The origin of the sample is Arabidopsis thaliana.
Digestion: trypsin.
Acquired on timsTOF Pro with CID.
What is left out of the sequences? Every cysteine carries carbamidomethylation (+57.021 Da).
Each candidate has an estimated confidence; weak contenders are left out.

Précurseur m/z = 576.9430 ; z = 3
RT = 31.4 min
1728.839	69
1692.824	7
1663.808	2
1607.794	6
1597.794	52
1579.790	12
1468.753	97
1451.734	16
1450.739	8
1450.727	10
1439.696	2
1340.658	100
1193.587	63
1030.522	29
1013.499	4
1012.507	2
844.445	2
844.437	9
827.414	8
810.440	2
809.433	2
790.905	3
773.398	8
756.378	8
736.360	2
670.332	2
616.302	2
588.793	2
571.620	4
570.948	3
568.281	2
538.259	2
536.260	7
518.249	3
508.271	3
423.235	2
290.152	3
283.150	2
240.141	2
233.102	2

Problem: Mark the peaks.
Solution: y2 (290.152); b4-H2O (518.249); b4 (536.260); EKFY internal (568.281); p-H2O^3 (570.948); y6-NH3 (756.378); y6 (773.398); y7-NH3 (827.414); y7 (844.437); y8-H2O (1012.507); y8-NH3 (1013.499); y8 (1030.522); y9 (1193.587); y10 (1340.658); b11 (1439.696); y11-H2O (1450.727); y11-NH3 (1451.734); y11 (1468.753); y12-H2O (1579.790); y12 (1597.794); p (1728.839)

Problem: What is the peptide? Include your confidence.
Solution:
* MEKFYWAPTREDR | confident, 99%

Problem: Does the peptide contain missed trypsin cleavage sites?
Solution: missed=2; after K3 and R10.

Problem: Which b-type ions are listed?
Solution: b4 and b11.

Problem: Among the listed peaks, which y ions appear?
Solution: y2, y6, y7, y8, y9, y10, y11 and y12.